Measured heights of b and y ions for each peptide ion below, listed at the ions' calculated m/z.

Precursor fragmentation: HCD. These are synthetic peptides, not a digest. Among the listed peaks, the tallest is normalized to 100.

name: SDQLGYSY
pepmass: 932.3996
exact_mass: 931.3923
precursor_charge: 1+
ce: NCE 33
productMz: [182.0812, 203.0663, 269.1132, 331.1248, 432.1765, 444.2089, 501.2303, 602.2820, 664.2937, 730.3406, 751.3257]
rel: [7, 27, 33, 100, 3, 17, 23, 5, 10, 1, 3]
ann: ["y1", "b2", "y2", "b3", "y3", "b4", "b5", "y5", "b6", "y6", "b7"]

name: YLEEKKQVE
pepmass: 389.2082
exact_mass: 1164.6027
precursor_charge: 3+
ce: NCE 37
productMz: [148.0604, 247.1288, 277.1547, 375.1874, 445.2349, 501.7769, 503.2824, 631.3774, 760.4199, 889.4625]
rel: [100, 20, 13, 7, 6, 4, 31, 22, 21, 12]
ann: ["y1", "y2", "b2", "y3", "y7^2", "y8^2", "y4", "y5", "y6", "y7"]

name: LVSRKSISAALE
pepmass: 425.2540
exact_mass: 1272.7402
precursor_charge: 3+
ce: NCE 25
productMz: [148.0604, 213.1598, 261.1445, 300.1918, 392.7556, 436.2716, 456.2929, 471.7902, 507.3087, 531.3011, 563.8508, 584.3879, 671.4199, 784.5040, 871.5359, 942.5731, 1013.6102]
rel: [100, 20, 12, 1, 2, 2, 2, 10, 52, 2, 20, 1, 3, 4, 1, 1, 6]
ann: ["y1", "b2", "y2", "b3", "b7^2", "b8^2", "b4", "b9^2", "b10^2", "y10^2", "b11^2", "b5", "b6", "b7", "b8", "b9", "b10"]

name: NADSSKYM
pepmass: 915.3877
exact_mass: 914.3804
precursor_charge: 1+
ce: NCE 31
productMz: [186.0873, 301.1143, 388.1463, 441.2166, 475.1783, 603.2733, 615.2807, 766.3366]
rel: [100, 47, 58, 54, 32, 31, 31, 90]
ann: ["b2", "b3", "b4", "y3", "b5", "b6", "y5", "b7"]

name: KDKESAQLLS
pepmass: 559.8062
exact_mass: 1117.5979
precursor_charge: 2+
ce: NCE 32
productMz: [106.0499, 219.1339, 244.1292, 330.1716, 332.2180, 372.2242, 394.2009, 450.7429, 501.2667, 507.2849, 588.2988, 659.3359, 787.3945, 875.4833, 900.4785, 990.5102, 1013.5626]
rel: [5, 30, 8, 3, 2, 7, 18, 68, 9, 13, 8, 14, 56, 2, 100, 2, 2]
ann: ["y1", "y2", "b2", "b6^2", "y3", "b3", "b7^2", "b8^2", "b4", "b9^2", "b5", "b6", "b7", "y8", "b8", "y9", "b9"]

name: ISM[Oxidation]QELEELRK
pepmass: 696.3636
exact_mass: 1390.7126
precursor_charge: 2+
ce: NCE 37
productMz: [147.1128, 201.1234, 303.2139, 348.1588, 394.2372, 416.2980, 476.2173, 522.7878, 545.3406, 596.3055, 605.2599, 639.8215, 674.3832, 787.4672, 916.5098, 1044.5684, 1191.6038, 1278.6359]
rel: [9, 18, 19, 6, 2, 47, 3, 4, 45, 9, 6, 11, 67, 100, 91, 75, 6, 7]
ann: ["y1", "b2", "y2", "b3", "y6^2", "y3", "b4", "y8^2", "y4", "y9^2", "b5", "y10^2", "y5", "y6", "y7", "y8", "y9", "y10"]

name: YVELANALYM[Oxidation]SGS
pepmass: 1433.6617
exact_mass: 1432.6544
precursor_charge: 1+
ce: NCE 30
productMz: [263.1390, 392.1816, 397.1388, 505.2657, 560.2021, 576.3028, 690.3457, 761.3828, 874.4669]
rel: [17, 59, 30, 61, 22, 23, 29, 100, 21]
ann: ["b2", "b3", "y4", "b4", "y5", "b5", "b6", "b7", "b8"]

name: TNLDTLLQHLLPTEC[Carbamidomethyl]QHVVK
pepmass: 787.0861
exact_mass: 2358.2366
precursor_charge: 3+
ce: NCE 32
productMz: [147.1128, 173.1284, 216.0979, 246.1812, 329.1819, 345.2496, 444.2089, 450.2238, 482.3085, 518.7747, 545.2566, 549.2740, 658.3406, 680.3852, 730.8876, 770.3978, 771.4247, 851.4589, 899.4404, 908.0009, 958.5248, 1000.4880, 1008.0044, 1016.0382, 1072.5802, 1097.5408, 1149.6262, 1210.6249, 1262.7103, 1323.7090]
rel: [22, 4, 100, 14, 9, 7, 6, 4, 8, 9, 10, 26, 4, 7, 8, 8, 5, 8, 15, 4, 15, 13, 5, 23, 23, 100, 8, 26, 3, 12]
ann: ["y1", "y3^2", "b2", "y2", "b3", "y3", "b4", "y7^2", "y4", "b9^2", "b5", "y9^2", "b6", "b12^2", "y12^2", "y6", "b7", "y14^2", "y7", "y15^2", "y16^2", "y8", "b17^2", "y17^2", "y18^2", "y9", "b10", "y10", "b11", "y11"]

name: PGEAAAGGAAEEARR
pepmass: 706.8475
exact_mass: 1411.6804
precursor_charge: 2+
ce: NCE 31
productMz: [155.0815, 175.1190, 284.1241, 355.1612, 402.2572, 426.1983, 458.7334, 494.2520, 497.2354, 529.7705, 531.2997, 554.2569, 565.2891, 611.2784, 619.7916, 629.8104, 658.3211, 682.3155, 731.3795, 753.3526, 802.4166, 859.4380, 882.3952, 916.4595, 987.4966, 1011.4378, 1058.5337, 1129.5708, 1238.5760]
rel: [12, 70, 45, 52, 30, 28, 5, 9, 24, 13, 25, 6, 100, 3, 4, 19, 24, 10, 8, 6, 4, 8, 13, 33, 31, 12, 12, 6, 35]
ann: ["b2", "y1", "b3", "b4", "y3", "b5", "y9^2", "y10^2", "b6", "y11^2", "y4", "b7", "y12^2", "b8", "b14^2", "y13^2", "y14^2", "b9", "y6", "b10", "y7", "y8", "b11", "y9", "y10", "b12", "y11", "y12", "b14"]

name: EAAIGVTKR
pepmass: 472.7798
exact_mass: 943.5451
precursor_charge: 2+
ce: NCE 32
productMz: [175.1190, 201.0870, 272.1241, 280.6794, 303.2139, 337.2214, 372.7400, 404.2616, 408.2585, 503.3300, 560.3515, 673.4355, 744.4727, 815.5098]
rel: [16, 14, 18, 7, 4, 9, 7, 14, 4, 8, 100, 27, 22, 3]
ann: ["y1", "b2", "b3", "y5^2", "y2", "y6^2", "y7^2", "y3", "y8^2", "y4", "y5", "y6", "y7", "y8"]

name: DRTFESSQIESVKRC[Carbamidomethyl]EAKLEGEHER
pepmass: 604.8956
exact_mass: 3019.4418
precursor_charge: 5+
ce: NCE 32
productMz: [175.1190, 221.1139, 272.1353, 304.1616, 314.1459, 325.1506, 368.6667, 373.1830, 435.2092, 441.2205, 499.2567, 505.2440, 520.2514, 534.7753, 547.9424, 609.9758, 627.2845, 649.2940, 652.9901, 690.6848, 718.0199, 733.3709, 736.3260, 756.3271, 757.3624, 762.3816, 791.3923, 823.3581, 869.4112, 914.4601, 951.4166, 978.9814]
rel: [56, 8, 8, 8, 12, 12, 8, 16, 8, 16, 8, 8, 40, 16, 8, 48, 24, 44, 100, 68, 8, 16, 20, 20, 8, 16, 4, 12, 12, 8, 16, 8]
ann: ["y1", "y3^2", "b2", "y2", "y5^2", "b5^2", "b6^2", "b3", "y7^2", "y3", "y8^2", "y12^3", "b4", "y9^2", "y13^3", "y15^3", "y5", "b5", "y16^3", "y17^3", "b18^3", "y18^3", "b6", "y6", "y12^2", "y19^3", "y20^3", "b7", "y7", "y15^2", "b8", "y16^2"]

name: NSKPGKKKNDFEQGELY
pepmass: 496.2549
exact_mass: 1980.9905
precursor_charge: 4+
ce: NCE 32
productMz: [182.0812, 202.0822, 295.1652, 330.1772, 458.5772, 501.2634, 520.2706, 549.3067, 551.6141, 563.2848, 600.9795, 612.3464, 622.8409, 687.3622, 751.3915, 779.9023, 826.9175, 844.4235]
rel: [100, 6, 11, 5, 3, 6, 14, 2, 4, 24, 4, 1, 3, 9, 7, 12, 2, 35]
ann: ["y1", "b2", "y2", "b3", "b12^3", "b13^3", "b14^3", "b10^2", "y14^3", "b15^3", "b16^3", "b6", "b11^2", "b12^2", "b13^2", "b14^2", "y14^2", "b15^2"]